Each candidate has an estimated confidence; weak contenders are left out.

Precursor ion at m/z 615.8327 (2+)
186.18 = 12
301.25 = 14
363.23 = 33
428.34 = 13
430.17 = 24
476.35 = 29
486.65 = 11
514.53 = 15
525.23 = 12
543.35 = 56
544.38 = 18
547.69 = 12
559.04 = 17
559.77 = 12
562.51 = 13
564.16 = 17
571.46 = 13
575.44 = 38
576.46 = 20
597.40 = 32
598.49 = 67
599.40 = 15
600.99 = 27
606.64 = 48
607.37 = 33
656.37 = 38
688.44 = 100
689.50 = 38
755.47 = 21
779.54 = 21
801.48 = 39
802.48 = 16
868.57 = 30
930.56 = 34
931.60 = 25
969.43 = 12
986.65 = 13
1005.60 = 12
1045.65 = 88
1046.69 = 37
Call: NADEIIVLTDK
How sure: confident, 99%
Lower-ranked matches: none close
PTMs: none
Chemical formula: C53H91N13O20
Calculated monoisotopic mass: 1229.6503 Da
Precursor mass error: +0.4 ppm
Explained intensity: 72%
Bonds covered: 9 of 10
Precursor neutral mass: 1229.651 Da
Stretches of unproven order: D10-K11
Peak annotations:
186.18,b2
301.25,b3
363.23,y3
430.17,b4
476.35,y4
514.53,y9-H2O²⁺
525.23,b5-H2O
543.35,b5
544.38,b5 iso1
559.04,y10²⁺
575.44,y5
576.46,y5 iso1
606.64,precursor-H2O²⁺
656.37,b6
688.44,y6
689.50,y6 iso1
755.47,b7
801.48,y7
802.48,y7 iso1
868.57,b8
930.56,y8
931.60,y8 iso1
969.43,b9
1045.65,y9
1046.69,y9 iso1

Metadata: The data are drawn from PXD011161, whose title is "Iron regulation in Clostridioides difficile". The sample was prepared from Clostridioides difficile 050-P50-2011. Experimental condition: material: cells (cytoplasmic proteome); genotype: wild type; treatment: high iron; dose: 15 µM iron; time: exponential growth phase; medium: Clostridium difficile minimal medium (CDMM). The digestion used trypsin. Instrument: LTQ Orbitrap Elite (fragmentation by CID). Expect fragment mass errors of up to 0.5 m/z.